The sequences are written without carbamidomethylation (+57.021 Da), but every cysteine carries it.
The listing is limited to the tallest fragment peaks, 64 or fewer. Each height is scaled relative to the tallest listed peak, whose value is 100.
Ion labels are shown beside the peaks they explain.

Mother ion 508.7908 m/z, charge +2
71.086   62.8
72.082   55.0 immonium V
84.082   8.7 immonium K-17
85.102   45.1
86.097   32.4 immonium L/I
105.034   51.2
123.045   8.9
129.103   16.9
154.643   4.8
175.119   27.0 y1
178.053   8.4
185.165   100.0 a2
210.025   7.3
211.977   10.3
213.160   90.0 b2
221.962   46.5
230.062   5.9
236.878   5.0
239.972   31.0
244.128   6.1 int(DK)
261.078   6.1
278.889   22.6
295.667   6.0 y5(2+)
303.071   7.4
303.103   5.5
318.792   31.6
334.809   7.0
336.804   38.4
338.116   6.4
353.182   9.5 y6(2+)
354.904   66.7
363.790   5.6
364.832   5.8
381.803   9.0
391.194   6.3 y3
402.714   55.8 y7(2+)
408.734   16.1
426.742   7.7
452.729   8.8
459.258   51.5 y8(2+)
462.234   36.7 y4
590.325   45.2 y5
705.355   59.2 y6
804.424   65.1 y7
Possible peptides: {"VLVDKATDR": "99%"}
Formula: C43H77N13O15 | Calculated monoisotopic mass: 1015.5662 Da | Error: +0.8 ppm | Explained intensity: 54% | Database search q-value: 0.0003 | Neutral mass: 1015.567 Da | Order taken from the database: T7-D8

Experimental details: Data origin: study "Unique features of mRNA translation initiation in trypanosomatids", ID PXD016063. The study's record names Leishmania tarentolae and Trypanosoma cruzi strain CL Brener. Protease used: trypsin. The data come from Q Exactive.